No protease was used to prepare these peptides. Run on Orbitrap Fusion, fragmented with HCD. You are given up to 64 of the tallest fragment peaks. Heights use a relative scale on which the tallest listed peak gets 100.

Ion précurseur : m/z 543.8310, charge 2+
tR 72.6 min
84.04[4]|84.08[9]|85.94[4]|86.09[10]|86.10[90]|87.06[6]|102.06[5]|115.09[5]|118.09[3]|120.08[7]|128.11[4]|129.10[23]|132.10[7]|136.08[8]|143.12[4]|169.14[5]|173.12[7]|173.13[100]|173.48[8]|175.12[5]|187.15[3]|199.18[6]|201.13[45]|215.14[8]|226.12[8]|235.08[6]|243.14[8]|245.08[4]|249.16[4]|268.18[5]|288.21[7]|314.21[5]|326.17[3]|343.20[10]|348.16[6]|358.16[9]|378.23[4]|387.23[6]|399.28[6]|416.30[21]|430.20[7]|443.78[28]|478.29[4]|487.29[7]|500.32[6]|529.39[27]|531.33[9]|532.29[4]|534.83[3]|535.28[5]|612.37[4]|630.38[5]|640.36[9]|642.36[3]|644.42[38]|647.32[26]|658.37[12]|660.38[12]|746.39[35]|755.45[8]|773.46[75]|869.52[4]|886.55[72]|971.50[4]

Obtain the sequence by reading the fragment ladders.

The precursor, m/z 543.8310 with charge state 2+, has neutral mass 1085.647 Da.

Reading the y ions from the C-terminus, with water plus a proton (19.018) as the start:
y1 132.10: +113.08 = L/I
y2 288.21: +156.11 = R
y3 416.30: +128.09 = K
y4 529.39: +113.09 = L/I
y5 644.42: +115.03 = D
y6 773.46: +129.04 = E
y7 886.55: +113.09 = L/I
Going from the last y ion to the whole peptide (MH+): 200.10 = a gap that may be L/I + S, or T + V (this step gives no order)

b ladder as read from the N-terminus, with a proton (1.007) as the base:
b2 201.13: +200.12 = a gap that may be L/I + S, or T + V (this step gives no order)
b3 314.21: +113.08 = L/I

So far the sequence reads [200.12]LEDLKRL, with masses in place of the unread parts. I and L are not distinguished.

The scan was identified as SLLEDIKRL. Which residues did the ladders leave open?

- SL: calculated 200.116, observed 200.12
The whole peptide comes to 1085.644 Da, against 1085.647 measured.

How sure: 99%
Peak identities: 173.13 (a2), 86.10 (immonium L/I), 773.46 (y6), 886.55 (y7), 201.13 (b2), 644.42 (y5), 443.78 (y7^2), 529.39 (y4), 416.30 (y3), 358.16 (internal LED), 84.08 (immonium K-17), 755.45 (y6-18), 215.14 (internal LE-28), 243.14 (internal LE), 132.10 (y1), 288.21 (y2), 399.28 (y3-17), 500.32 (y8^2), 387.23 (y6^2), 314.21 (b3), 102.06 (immonium E), 478.29 (b8^2), 378.23 (y6-18^2), 869.52 (y7-17), 245.08 (internal ED), 84.04 (immonium E-18), 534.83 (precursor-18^2)
Probable co-eluting peptide: RLFDDVPQV, 2+, precursor 544.79. Ions: 118.09 (y1), 343.20 (y3), 532.29 (b4), 647.32 (b5), 746.39 (b6), 971.50 (b8)